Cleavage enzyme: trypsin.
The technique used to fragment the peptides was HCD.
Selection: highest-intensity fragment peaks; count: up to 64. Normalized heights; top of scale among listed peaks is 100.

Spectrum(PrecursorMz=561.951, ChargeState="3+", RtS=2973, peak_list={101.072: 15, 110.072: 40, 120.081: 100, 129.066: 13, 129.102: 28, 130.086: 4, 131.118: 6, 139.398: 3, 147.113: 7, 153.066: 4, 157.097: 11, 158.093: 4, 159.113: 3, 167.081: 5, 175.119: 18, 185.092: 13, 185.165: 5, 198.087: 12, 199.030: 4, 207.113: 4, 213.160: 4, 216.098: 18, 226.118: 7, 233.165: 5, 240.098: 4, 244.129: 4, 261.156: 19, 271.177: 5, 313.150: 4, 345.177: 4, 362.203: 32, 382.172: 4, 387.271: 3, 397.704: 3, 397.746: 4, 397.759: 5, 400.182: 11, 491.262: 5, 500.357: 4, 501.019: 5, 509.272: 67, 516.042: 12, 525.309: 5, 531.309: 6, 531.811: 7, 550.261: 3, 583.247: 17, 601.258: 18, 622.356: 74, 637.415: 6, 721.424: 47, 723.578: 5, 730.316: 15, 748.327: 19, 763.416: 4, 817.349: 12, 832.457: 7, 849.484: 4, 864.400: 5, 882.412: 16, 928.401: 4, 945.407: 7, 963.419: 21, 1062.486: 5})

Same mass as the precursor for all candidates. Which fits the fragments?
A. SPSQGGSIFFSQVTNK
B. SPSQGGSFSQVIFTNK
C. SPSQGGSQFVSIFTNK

(B)
Match counts for b and y ions: 6 for A, 13 for B and 9 for C.

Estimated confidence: high
Fragment assignments:
120.081  imm F
622.356  y5
509.272  y4
721.424  y6
362.203  y3
129.102  y1-H2O
963.419  b10
748.327  b8
261.156  y2
216.098  internal SQ
601.258  b7
583.247  b7-H2O
101.072  imm Q
730.316  b8-H2O
185.092  b2
198.087  internal SQ-H2O
817.349  b9-H2O
157.097  a2
400.182  b4
832.457  y7-NH3
945.407  b10-H2O
147.113  y1
491.262  y4-H2O
167.081  b2-H2O
185.165  internal VI-CO
1062.486  b11
849.484  y7
213.160  internal VI
130.086  y1-NH3
313.150  internal PSQ
345.177  y3-NH3
244.129  a3
382.172  b4-H2O